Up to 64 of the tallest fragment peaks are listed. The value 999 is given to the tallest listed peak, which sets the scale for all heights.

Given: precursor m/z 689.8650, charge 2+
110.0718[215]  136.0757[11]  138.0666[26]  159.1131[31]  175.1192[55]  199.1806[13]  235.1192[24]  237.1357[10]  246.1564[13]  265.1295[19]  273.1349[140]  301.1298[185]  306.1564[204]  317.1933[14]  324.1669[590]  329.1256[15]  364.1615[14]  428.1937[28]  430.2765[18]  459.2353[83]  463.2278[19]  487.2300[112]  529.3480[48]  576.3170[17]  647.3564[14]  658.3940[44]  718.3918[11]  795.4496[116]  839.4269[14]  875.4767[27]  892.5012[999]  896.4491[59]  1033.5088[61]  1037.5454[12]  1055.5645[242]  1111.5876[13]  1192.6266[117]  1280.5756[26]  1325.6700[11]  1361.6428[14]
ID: SVHYPHEVIAAR [99%]
Mods: none; Chemical formula: C62H95N19O17; Theoretical neutral mass: 1377.7153 Da; Error: +0.1 ppm; Intensity explained: 92%; Backbone bonds with an ion: 10 of 11; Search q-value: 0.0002; Neutral mass: 1377.715 Da; Stretches of unproven order: S1-V2
Fragment assignments:
175.1192  y1
246.1564  y2
317.1933  y3
430.2765  y4
529.3480  y5
658.3940  y6
795.4496  y7
892.5012  y8
1055.5645  y9
1192.6266  y10
324.1669  b3
487.2300  b4
875.4767  y8-NH3
1037.5454  y9-H2O
306.1564  b3-H2O
159.1131  a2
459.2353  a4
235.1192  int. PH
237.1357  int. VH
273.1349  int. HY-CO
301.1298  int. HY
364.1615  int. PHE
463.2278  int. PHEV
576.3170  int. PHEVI
647.3564  int. PHEVIA
110.0718  immonium H
136.0757  immonium Y

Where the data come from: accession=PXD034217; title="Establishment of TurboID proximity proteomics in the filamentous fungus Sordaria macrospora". The specimen is from Sordaria macrospora. Protease for the digest: trypsin. Instrument of acquisition: Q Exactive HF. Multiply charged fragments may be listed at their singly charged m/z, since the data were charge-deconvoluted.